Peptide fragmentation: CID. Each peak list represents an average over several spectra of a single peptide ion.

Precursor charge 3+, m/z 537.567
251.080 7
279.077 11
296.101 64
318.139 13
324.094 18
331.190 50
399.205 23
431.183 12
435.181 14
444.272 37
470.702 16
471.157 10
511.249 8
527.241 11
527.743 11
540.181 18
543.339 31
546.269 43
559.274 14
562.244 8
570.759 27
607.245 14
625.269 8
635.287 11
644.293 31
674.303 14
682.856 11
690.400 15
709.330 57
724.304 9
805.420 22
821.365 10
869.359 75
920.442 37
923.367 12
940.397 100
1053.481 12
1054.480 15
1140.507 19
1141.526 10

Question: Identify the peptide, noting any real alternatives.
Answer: C[+57.0215]YFSIAC[+57.0215]YFHSR, probability 0.99

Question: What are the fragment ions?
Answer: 940.397: y7+, 869.359: y6+, 296.101: a2+, 709.330: y5+, 546.269: y4+, 644.293: y10++, 570.759: y9++, 399.205: y3+, 1140.507: y9+, 540.181: b4-H2O+, 324.094: b2+, 470.702: y7++, 1054.480: y8+ 13C, 435.181: y6++, 1053.481: y8+, 923.367: y7-NH3+, 635.287: y10-H2O++, 527.743: y8++ 13C, 527.241: y8++, 1141.526: y9+ 13C, 471.157: b3+, 724.304: b6-H2O+, 562.244: y9-NH3++, 511.249: int. YFSI

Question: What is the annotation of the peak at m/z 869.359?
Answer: m/z 869.359 is y6+: the last 6 residues (CYFHSR), charge 1+.

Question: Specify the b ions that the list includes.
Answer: b2 and b3.

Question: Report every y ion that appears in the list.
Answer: y3, y4, y5, y6, y7, y8, y9 and y10.

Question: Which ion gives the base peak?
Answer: At m/z 940.397: y7+, corresponding to the last 7 residues (ACYFHSR), charge 1+.